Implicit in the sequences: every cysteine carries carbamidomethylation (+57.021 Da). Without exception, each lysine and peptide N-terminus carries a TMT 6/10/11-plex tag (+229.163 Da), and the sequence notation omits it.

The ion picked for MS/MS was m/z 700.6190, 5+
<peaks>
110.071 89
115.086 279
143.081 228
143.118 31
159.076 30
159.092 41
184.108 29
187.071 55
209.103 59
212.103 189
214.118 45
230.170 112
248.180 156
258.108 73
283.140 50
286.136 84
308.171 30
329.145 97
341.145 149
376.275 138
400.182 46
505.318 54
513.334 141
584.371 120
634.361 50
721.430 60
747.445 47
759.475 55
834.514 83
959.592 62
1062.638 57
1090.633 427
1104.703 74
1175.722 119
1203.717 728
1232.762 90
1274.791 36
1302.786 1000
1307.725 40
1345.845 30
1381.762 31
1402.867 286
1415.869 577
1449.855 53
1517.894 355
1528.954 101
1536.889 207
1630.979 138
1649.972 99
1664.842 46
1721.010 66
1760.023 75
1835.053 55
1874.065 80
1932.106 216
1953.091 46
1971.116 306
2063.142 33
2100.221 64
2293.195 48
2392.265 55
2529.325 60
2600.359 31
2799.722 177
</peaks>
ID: GKDLSMIVLLPNEIDGLQKLEEK
Est. probability: 98%
Other possibilities: -
PTMs: only the fixed ones | Monoisotopic mass: 3498.0554 Da | Mass error: +0.9 ppm | Share of listed intensity explained: 64% | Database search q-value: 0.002 | Stretches of unproven order: G1-D3, L4-S5
Fragment ions:
<peaks>
110.071 89 ?
115.086 279 ?
143.081 228 ?
143.118 31 ?
159.076 30 ?
159.092 41 ?
184.108 29 int. PN-CO
187.071 55 ?
209.103 59 ?
212.103 189 int. PN
214.118 45 ?
230.170 112 tag ion
248.180 156 ?
258.108 73 ?
283.140 50 ?
286.136 84 ?
308.171 30 ?
329.145 97 ?
341.145 149 int. PNE
376.275 138 y1
400.182 46 ?
505.318 54 y2
513.334 141 ?
584.371 120 ?
634.361 50 y3
721.430 60 ?
747.445 47 y4
759.475 55 b3
834.514 83 ?
959.592 62 b5
1062.638 57 a6
1090.633 427 b6
1104.703 74 y5
1175.722 119 a7
1203.717 728 b7
1232.762 90 y6
1274.791 36 a8
1302.786 1000 b8
1307.725 40 ?
1345.845 30 y7
1381.762 31 ?
1402.867 286 y8
1415.869 577 b9
1449.855 53 ?
1517.894 355 y9
1528.954 101 b10
1536.889 207 ?
1630.979 138 y10
1649.972 99 ?
1664.842 46 ?
1721.010 66 ?
1760.023 75 y11
1835.053 55 ?
1874.065 80 y12
1932.106 216 ?
1953.091 46 y13-H2O
1971.116 306 y13
2063.142 33 ?
2100.221 64 ?
2293.195 48 ?
2392.265 55 ?
2529.325 60 ?
2600.359 31 ?
2799.722 177 ?
</peaks>

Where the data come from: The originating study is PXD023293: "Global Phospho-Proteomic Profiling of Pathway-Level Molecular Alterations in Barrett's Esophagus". Organism: Homo sapiens. The protein sample was treated with trypsin for digestion. The measurements were made on Q Exactive HF-X. Charge deconvolution was applied to those fragments whose charge was readable.